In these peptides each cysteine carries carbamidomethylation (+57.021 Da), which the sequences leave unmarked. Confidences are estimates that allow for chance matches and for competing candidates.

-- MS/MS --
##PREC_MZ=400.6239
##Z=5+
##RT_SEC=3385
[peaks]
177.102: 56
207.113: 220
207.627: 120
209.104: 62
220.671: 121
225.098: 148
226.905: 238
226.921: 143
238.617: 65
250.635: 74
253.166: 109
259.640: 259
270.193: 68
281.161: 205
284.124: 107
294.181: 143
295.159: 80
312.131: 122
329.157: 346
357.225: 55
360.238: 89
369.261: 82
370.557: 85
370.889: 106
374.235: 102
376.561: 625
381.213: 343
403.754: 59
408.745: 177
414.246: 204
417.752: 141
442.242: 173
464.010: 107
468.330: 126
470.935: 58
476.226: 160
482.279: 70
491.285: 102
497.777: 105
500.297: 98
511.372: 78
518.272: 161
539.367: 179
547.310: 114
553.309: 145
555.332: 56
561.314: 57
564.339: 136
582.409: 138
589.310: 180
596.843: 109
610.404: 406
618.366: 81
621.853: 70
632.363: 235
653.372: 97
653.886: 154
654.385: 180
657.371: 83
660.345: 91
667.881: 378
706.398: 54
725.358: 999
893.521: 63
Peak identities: {"y2 +FK": 294.181, "y3 +S": 381.213, "y4 +H": 518.272, "y4++": 259.640, "y6 +AA": 660.345, "y10++": 564.339, "y10+++": 376.561, "y11++ +D": 621.853, "y12++ +A": 657.371, "b4": 476.226, "b4++": 238.617, "b5 +I": 589.310, "b5++": 295.159, "b13+++": 470.935, "y4-H2O++": 250.635, "y10-H2O++": 555.332, "a2": 177.102, "a5": 561.314, "internal PAD": 284.124, "internal GDR": 329.157, "internal IRV": 369.261, "internal GDRI": 442.242, "internal IRVV": 468.330, "internal PADIR": 553.309}
Peptide: FGDRIPADIRVVAAHSFK
How sure: 99%
PTMs: none
Chemical formula: C91H143N27O24
Calculated mass: 1998.0799 Da
Cleavages seen: 10 of 17
Neutral mass: 1998.083 Da

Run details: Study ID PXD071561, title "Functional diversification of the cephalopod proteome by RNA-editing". Organism of origin: Doryteuthis pealeii. Multi-protease digestion; acetyl-lysine, ADP-ribosylation remnant (snake venom phosphodiesterase) and ubiquitin remnant enrichments with matching abundance runs; LC-MS/MS on an Orbitrap Exploris 480. Proteins were digested with trypsin. Precursors were fragmented using HCD; instrument: Orbitrap Exploris 480.